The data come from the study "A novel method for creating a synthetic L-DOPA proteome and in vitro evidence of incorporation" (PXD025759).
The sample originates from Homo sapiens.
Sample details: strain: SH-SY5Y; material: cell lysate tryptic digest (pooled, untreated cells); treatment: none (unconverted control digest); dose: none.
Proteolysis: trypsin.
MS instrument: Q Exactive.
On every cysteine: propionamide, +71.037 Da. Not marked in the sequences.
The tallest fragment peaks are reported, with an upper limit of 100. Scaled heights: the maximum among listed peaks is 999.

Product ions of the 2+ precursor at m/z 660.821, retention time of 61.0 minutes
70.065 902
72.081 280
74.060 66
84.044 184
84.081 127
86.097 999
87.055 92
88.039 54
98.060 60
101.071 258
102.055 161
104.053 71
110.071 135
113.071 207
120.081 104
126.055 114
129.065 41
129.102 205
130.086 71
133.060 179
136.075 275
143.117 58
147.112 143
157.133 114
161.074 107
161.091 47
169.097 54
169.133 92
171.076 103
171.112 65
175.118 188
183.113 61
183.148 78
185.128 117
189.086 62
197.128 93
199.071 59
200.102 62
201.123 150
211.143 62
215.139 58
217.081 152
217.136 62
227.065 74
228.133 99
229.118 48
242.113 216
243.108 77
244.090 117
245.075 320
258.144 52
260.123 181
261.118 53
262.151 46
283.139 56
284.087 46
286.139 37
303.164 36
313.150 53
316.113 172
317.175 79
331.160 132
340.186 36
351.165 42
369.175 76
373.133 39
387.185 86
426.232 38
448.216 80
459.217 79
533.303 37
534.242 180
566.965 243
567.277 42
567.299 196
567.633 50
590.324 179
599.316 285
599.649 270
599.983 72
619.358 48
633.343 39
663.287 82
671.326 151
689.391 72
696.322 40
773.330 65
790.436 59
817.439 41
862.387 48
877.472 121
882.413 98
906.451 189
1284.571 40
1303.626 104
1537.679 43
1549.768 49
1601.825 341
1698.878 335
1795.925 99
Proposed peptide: EN(deam)GLPLEYQEK (fairly confident, 85%)
Modified residues: deamidation on N2; Elemental formula: C58H89N13O22; Matched intensity: 35%; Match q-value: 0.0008; From protein: Gamma-glutamylcyclotransferase (GGCT, O75223); Order not shown by the fragments: E1-N2, G3-L4, P5-L6, Y8-E10
Peak assignments: 147.11 [y1]; 567.28 [y4]; 696.32 [y5]; 906.45 [y7]; 245.08 [b2]; 129.10 [y1-H2O]; 130.09 [y1-NH3]; 258.14 [y2-H2O]; 387.19 [y3-NH3]; 227.07 [b2-H2O]; 284.09 [b3-H2O]; 102.06 [a1]; 217.08 [a2]; 286.14 [internal N(deam)GL]; 340.19 [internal PLE]; 70.07 [imm(P)]; 84.04 [imm(E-H2O)]; 84.08 [imm(K-NH3)]; 86.10 [imm(L/I)]; 101.07 [imm(Q)]; 136.08 [imm(Y)]